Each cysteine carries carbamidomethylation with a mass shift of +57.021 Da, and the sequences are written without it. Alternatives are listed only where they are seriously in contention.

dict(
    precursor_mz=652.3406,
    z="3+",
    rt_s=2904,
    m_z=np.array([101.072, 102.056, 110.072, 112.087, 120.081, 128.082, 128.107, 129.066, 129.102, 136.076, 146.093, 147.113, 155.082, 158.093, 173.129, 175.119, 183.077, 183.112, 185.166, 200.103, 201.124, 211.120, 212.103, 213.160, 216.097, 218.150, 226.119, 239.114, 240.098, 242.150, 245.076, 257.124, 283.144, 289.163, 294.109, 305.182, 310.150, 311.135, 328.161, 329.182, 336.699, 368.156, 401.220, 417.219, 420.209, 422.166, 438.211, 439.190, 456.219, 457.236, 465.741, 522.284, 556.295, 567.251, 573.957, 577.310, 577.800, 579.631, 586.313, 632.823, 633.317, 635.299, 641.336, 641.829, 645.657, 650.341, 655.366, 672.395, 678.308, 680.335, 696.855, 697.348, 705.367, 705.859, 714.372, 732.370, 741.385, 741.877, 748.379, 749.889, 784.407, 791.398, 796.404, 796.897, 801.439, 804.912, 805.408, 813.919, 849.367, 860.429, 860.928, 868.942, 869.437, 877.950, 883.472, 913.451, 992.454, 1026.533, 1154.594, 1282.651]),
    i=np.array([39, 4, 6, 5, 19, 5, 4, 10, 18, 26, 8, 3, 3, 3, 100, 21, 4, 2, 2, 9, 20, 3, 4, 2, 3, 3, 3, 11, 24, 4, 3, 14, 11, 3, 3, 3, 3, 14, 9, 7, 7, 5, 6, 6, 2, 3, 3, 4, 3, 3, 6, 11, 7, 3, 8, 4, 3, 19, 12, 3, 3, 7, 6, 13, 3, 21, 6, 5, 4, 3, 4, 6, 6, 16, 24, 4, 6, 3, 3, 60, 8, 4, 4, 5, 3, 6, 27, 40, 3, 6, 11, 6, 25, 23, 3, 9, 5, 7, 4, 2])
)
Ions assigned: 101.07 (Q immonium); 102.06 (E immonium); 112.09 (R-17 immonium); 158.09 (y1-17); 173.13 (a2); 175.12 (y1); 183.11 (b2-18); 200.10 (int(QA)); 201.12 (b2); 242.15 (int(LQ)); 257.12 (int(QQ)); 289.16 (y2); 328.16 (int(QQA)); 329.18 (b3); 336.70 (y5^2); 401.22 (y6^2); 417.22 (y3); 456.22 (int(QQAQ)); 457.24 (b4); 465.74 (y7^2); 522.28 (y8^2); 556.30 (y4-17); 577.31 (y9-18^2); 577.80 (y9-17^2); 586.31 (y9^2); 641.34 (y10-18^2); 641.83 (y10-17^2); 650.34 (y10^2); 655.37 (y5-17); 672.40 (y5); 705.37 (y11-18^2); 705.86 (y11-17^2); 714.37 (y11^2); 741.39 (y12-17^2); 749.89 (y12^2); 801.44 (y6); 804.91 (y13-18^2); 805.41 (y13-17^2); 813.92 (y13^2); 868.94 (y14-18^2); 869.44 (y14-17^2); 877.95 (y14^2); 913.45 (y7-17); 1026.53 (y8-17); 1282.65 (y10-17)
Peptide call: SLQQAQQQLEEVRQNR, 99%
Theoretical neutral mass: 1953.9980 Da | Protein match: Differentially expressed in FDCP 6 homolog (DEF6, Q9H4E7) | Residues: 504-519

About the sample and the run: Sample: Homo sapiens. The sample: material: peripheral blood mononuclear cells; treatment: inflammatory stimulation plus dexamethasone; extract: nuclear proteins; method: Q Exactive LC-MS/MS. Proteins were cut into peptides with trypsin. Acquired with HCD fragmentation.